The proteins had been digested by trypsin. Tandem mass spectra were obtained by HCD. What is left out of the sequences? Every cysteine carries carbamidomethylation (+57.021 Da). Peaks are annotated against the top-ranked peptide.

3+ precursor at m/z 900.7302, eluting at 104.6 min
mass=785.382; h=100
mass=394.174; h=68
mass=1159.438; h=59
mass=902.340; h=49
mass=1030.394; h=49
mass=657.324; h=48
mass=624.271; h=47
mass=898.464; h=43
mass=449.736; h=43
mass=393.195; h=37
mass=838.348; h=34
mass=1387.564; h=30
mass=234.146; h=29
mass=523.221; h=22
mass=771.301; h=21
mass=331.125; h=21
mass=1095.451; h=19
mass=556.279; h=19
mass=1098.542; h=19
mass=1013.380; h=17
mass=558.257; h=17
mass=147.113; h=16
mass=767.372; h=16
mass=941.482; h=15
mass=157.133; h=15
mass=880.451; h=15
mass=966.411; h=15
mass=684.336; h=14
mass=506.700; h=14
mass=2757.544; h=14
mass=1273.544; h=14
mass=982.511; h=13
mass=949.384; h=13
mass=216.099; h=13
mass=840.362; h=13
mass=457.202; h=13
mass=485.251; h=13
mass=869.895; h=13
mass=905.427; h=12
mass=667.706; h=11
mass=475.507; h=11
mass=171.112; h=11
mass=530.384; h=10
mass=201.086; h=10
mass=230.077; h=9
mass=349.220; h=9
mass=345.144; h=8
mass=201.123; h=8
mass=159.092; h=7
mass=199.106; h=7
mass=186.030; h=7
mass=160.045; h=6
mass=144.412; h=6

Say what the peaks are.
y1 (147.11), y2 (234.15), y3 (394.17), y4 (523.22), y5 (624.27), y6 (771.30), y7 (902.34), y8 (1030.39), y9 (1159.44), y11 (1387.56), b2 (199.11), b7 (558.26), b8 (657.32), b9 (785.38), b10 (898.46), b12 (1098.54), y7-CH4SO (838.35), y8-NH3 (1013.38), y8-H2O²⁺ (506.70), y9-CH4SO (1095.45), y16-H2O²⁺ (949.38), b9-H2O (767.37), b10-H2O (880.45), a2 (171.11), internal-AE (201.09), internal-TN (216.10), internal-ND (230.08), internal-TND (331.13), internal-PSGGSA (457.20)

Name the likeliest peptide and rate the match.
- TPSGGSAVQLAETNDLEQMM[+15.9949]TECSK (98%)